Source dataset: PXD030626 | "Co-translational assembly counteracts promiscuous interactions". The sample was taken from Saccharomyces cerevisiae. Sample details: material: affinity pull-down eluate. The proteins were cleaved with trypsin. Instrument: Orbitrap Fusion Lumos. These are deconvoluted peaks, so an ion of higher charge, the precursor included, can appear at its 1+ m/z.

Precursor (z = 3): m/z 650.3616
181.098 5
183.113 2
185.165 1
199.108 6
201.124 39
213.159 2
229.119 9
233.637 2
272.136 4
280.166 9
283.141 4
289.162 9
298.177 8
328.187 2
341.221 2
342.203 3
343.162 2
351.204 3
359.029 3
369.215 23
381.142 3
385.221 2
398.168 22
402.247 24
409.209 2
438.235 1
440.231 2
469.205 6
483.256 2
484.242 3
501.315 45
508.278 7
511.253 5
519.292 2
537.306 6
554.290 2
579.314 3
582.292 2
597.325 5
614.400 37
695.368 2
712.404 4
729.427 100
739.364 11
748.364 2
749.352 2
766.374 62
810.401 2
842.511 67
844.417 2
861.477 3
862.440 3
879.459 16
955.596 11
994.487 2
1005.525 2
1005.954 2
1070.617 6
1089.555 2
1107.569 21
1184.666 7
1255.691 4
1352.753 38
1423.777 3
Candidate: DIPTVAPANDLLDIVLNR (confidence 0.99)
Mods: none | Intensity explained: 80% | Bonds covered: 12 of 17 | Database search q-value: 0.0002 | Species: Saccharomyces cerevisiae | Measured neutral mass: 1948.063 Da
Peak identities:
181.10	internal PT-18
185.17	internal IV-28
199.11	internal PT
201.12	a2
213.16	internal IV
229.12	b2
272.14	y2-17
283.14	internal PAN
289.16	y2
298.18	a3
328.19	internal DIV
342.20	internal DLL
343.16	internal NDL
369.22	internal PTVA
385.22	y3-17
398.17	internal PAND
402.25	y3
409.21	b4-18
501.32	y4
508.28	b5-18
511.25	internal PANDL
537.31	internal PTVAPA
579.31	b6-18
597.33	b6
614.40	y5
712.40	y13^2
729.43	y6
842.51	y7
862.44	b9-17
879.46	b9
955.60	y8
994.49	b10
1070.62	y9
1089.56	b11-18
1107.57	b11
1184.67	y10
1352.75	y12